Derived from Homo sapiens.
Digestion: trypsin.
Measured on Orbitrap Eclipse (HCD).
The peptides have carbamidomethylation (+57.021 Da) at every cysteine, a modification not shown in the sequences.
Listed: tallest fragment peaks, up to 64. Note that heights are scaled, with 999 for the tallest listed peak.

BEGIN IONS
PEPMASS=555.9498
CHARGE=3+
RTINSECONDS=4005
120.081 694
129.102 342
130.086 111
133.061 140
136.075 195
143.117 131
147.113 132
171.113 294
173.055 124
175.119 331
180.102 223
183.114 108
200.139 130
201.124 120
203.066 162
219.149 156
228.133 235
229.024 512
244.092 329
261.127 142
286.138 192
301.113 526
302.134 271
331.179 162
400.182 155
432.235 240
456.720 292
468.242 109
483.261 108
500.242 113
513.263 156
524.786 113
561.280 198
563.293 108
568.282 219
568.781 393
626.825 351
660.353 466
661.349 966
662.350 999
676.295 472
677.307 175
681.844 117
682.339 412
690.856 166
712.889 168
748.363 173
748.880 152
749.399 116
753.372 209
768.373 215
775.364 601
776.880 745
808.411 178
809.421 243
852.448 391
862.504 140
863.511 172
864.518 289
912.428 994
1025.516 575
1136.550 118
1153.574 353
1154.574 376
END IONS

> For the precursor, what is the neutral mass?
From (m/z − 1.00728) × 3 we get 1664.828 Da.

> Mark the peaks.
175.119 y1+ | 432.235 y3+ | 561.280 y4+ | 676.295 y5+ | 775.364 y6+ | 912.428 y7+ | 456.720 y7++ | 1025.516 y8+ | 1153.574 y9+ | 626.825 y10++ | 690.856 y11++ | 748.363 y12++ | 776.880 y13++ | 171.113 b2+ | 286.138 b3+ | 513.263 b5+ | 1136.550 y9-NH3+ | 568.282 y9-H2O++ | 568.781 y9-NH3++ | 681.844 y11-H2O++ | 682.339 y11-NH3++ | 768.373 y13-NH3++ | 143.117 a2+ | 173.055 int GD | 200.139 int QV-CO | 228.133 int QV | 244.092 int DQ | 301.113 int GDQ | 400.182 int GDQV | 1154.574 y9+ isotope

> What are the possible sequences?
LGDQVQLHVDEAWR (99%)

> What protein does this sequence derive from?
Alanine--tRNA ligase, mitochondrial (AARS2, Q5JTZ9), residues 612 to 625.

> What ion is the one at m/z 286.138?
The identity of the m/z 286.138 peak is b3+: the first 3 residues (LGD), charge 1+.

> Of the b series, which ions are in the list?
b2, b3 and b5.